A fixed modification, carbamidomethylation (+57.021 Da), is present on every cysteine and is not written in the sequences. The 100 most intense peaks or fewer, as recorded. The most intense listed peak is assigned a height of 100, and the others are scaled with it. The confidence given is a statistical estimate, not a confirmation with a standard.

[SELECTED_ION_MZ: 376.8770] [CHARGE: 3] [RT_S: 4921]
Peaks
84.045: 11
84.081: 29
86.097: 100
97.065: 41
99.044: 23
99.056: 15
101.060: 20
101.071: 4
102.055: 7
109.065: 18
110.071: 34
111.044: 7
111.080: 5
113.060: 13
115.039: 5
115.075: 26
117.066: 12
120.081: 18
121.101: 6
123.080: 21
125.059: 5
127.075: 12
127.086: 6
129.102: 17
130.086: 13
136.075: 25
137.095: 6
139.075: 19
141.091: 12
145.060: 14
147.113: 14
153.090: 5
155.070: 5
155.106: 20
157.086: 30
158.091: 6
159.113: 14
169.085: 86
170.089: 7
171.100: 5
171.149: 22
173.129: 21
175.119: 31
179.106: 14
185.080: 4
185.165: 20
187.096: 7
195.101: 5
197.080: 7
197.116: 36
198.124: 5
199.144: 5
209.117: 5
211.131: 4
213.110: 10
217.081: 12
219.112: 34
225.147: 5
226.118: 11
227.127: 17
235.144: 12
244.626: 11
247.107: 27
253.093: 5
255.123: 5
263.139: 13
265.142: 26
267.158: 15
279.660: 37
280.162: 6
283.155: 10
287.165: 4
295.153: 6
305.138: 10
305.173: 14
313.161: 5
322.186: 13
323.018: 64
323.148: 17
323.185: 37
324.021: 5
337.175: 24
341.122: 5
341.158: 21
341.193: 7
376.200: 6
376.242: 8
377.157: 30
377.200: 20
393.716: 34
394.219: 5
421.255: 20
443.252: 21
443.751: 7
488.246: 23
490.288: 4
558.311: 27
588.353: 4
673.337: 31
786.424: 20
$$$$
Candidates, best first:
1. GSVVLDHVFR - 0.99
Monoisotopic mass: 1127.6087 Da; Share of listed intensity explained: 28%; Bonds covered: 8 of 9; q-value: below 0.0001; Organism: Mus musculus; Measured neutral mass: 1127.609 Da; Residues whose order the peaks leave open: G1-S2
Matched peaks: immonium L/I (86.097); immonium H (110.071); a2 (117.066); immonium F (120.081); b2 (145.060); y1-17 (158.091); y1 (175.119); y3(2+) (211.131); b3-18 (226.118); y4(2+) (279.660); y4(2+)+i (280.162); y2 (322.186); y5(2+) (337.175); y6(2+) (393.716); y6(2+)+i (394.219); y3 (421.255); y7(2+) (443.252); y7(2+)+i (443.751); y4 (558.311); y5 (673.337); y6 (786.424)

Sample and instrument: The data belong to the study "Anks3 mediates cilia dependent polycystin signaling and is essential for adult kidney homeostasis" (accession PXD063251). Derived from Mus musculus. Experimental condition: strain: Pkd1 flox/flox; Pax8rtTA; TetOCre; material: primary kidney cell culture; extract: anti-Anks3 immunoprecipitate, 75 kDa gel band. Protein cleavage by trypsin. The measurements were made on Q Exactive Plus.